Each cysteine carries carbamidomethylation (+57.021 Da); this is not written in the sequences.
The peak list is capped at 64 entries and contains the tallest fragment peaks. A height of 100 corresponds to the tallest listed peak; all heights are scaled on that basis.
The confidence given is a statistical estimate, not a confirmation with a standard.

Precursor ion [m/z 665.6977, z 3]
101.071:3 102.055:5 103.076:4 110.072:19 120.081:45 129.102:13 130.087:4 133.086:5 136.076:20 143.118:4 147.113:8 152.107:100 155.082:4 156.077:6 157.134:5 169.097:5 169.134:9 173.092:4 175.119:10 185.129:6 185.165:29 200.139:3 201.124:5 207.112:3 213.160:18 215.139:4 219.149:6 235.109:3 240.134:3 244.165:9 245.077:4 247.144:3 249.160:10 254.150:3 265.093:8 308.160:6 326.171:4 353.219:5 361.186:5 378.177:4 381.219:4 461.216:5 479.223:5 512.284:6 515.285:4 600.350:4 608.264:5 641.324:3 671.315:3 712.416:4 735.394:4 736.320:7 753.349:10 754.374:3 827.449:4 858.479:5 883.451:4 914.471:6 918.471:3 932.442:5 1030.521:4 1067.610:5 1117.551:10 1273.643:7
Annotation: 147.113: y1, 512.284: y4, 641.324: y5, 883.451: y7, 1030.521: y8, 1117.551: y9, 1273.643: y11, 735.394: y12^2+, 213.160: b2, 129.102: y1-H2O, 130.087: y1-NH3, 185.165: a2, 353.219: int K[Crotonyl]GV, 102.055: imm E, 110.072: imm H, 120.081: imm F
Assignment: IVLAEK[Crotonyl]GVSFEIEHVEK (prob. 99%)
Modifications: crotonylation on K6
Chemical formula: C92H147N21O28
Calculated monoisotopic mass: 1994.0724 Da
Precursor mass error: -0.6 ppm
Share of listed intensity explained: 34%
From protein: Stringent starvation protein A (sspA, P0ACA5)
Protein's organism: Escherichia coli
Observed mass: 1994.071 Da
Residues whose order the peaks leave open: I1-V2, L3-E5, G7-V8, E11-I12, H14-E16

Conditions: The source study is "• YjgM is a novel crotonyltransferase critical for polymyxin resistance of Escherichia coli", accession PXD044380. The sample was prepared from Escherichia coli. Experimental condition: material: whole-cell protein; genotype: wild type; extract: crotonyl-lysine peptide enrichment. Proteins were proteolysed with trypsin. The measurements used Q Exactive as the mass spectrometer and HCD for fragmentation.